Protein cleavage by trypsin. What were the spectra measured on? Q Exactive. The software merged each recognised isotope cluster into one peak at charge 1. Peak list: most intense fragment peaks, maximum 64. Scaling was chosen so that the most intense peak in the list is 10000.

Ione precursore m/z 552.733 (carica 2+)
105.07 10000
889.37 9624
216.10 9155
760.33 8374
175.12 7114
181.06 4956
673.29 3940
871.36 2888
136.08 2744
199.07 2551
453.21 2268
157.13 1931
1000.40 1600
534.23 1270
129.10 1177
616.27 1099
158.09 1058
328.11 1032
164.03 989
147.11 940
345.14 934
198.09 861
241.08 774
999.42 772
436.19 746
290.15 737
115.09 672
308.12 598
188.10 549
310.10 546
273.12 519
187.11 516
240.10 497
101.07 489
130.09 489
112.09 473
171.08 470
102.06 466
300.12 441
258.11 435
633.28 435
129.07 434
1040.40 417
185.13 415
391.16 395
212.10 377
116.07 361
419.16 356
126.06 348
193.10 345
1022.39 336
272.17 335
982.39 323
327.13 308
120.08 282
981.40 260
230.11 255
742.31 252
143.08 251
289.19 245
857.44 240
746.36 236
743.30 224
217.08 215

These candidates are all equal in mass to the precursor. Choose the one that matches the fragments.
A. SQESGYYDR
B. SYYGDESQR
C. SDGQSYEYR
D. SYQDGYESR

Choice A, SQESGYYDR. The matched b and y ions number 9 for A, 1 for B, 1 for C and 1 for D.

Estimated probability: 99%
Assignments: imm(Q) = 101.07, imm(E) = 102.06, imm(R-NH3) = 112.09, imm(Y) = 136.08, y1-NH3 = 158.09, y1 = 175.12, a2 = 188.10, b2-H2O = 198.09, b2-NH3 = 199.07, b2 = 216.10, internal-ES = 217.08, internal-QE-CO = 230.11, internal-QE-H2O = 240.10, internal-QE = 258.11, y2-NH3 = 273.12, y2 = 290.15, internal-SGY = 308.12, b3-H2O = 327.13, b3-NH3 = 328.11, b3 = 345.14, y3-NH3 = 436.19, y3 = 453.21, y4 = 616.27, y5 = 673.29, y6-H2O = 742.31, y6-NH3 = 743.30, y6 = 760.33, y7-H2O = 871.36, y7 = 889.37, y8-H2O = 999.42, y8-NH3 = 1000.40